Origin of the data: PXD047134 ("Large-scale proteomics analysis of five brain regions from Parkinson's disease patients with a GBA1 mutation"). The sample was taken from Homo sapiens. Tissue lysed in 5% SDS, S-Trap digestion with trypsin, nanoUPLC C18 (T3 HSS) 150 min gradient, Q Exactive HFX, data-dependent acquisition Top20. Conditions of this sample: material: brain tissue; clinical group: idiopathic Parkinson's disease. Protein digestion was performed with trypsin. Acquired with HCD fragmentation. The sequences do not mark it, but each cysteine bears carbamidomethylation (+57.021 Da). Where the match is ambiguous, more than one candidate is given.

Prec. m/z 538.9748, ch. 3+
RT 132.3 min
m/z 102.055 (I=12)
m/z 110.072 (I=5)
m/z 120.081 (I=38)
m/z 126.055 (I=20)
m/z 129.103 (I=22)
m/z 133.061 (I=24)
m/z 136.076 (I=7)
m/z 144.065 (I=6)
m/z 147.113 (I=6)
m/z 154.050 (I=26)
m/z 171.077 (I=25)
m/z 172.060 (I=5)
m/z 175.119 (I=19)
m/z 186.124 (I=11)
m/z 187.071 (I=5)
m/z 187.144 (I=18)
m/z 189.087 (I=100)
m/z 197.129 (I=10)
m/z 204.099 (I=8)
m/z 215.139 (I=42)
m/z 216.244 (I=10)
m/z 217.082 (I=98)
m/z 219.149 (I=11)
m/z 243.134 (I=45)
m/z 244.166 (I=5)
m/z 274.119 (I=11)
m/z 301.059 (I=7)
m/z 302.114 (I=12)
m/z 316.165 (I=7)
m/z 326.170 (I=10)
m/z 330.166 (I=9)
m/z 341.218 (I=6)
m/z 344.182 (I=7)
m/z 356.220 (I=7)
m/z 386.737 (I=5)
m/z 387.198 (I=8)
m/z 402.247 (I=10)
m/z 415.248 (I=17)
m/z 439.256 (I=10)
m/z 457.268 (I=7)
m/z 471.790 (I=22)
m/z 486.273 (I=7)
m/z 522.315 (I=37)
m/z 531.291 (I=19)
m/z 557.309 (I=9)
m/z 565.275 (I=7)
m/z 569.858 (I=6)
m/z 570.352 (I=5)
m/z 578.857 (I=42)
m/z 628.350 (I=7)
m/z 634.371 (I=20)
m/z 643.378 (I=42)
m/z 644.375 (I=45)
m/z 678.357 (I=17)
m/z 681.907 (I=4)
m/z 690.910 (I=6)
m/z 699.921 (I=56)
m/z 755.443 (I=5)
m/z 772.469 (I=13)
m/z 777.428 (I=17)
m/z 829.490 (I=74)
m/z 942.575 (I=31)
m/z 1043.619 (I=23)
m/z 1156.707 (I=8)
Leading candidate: SELELTLGKLEQVR, probability 99%
Calculated mass: 1613.8988 Da | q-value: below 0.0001 | Protein: Plectin (PLEC, Q15149) | Protein's organism: Homo sapiens | Observed mass: 1613.903 Da
Identified fragments: 175.12 (y1) | 402.25 (y3) | 531.29 (y4) | 644.38 (y5) | 772.47 (y6) | 386.74 (y6++) | 829.49 (y7) | 415.25 (y7++) | 942.58 (y8) | 471.79 (y8++) | 1043.62 (y9) | 522.32 (y9++) | 1156.71 (y10) | 578.86 (y10++) | 643.38 (y11++) | 699.92 (y12++) | 217.08 (b2) | 330.17 (b3) | 486.27 (b9++) | 755.44 (y6-NH3) | 634.37 (y11-H2O++) | 690.91 (y12-H2O++) | 189.09 (a2) | 186.12 (internal GK) | 187.14 (internal LT-CO) | 197.13 (internal LT-H2O) | 215.14 (internal LT) | 243.13 (internal EL) | 326.17 (internal ELT-H2O) | 344.18 (internal ELT) | 356.22 (internal LEL) | 457.27 (internal LELT) | 102.06 (E immonium)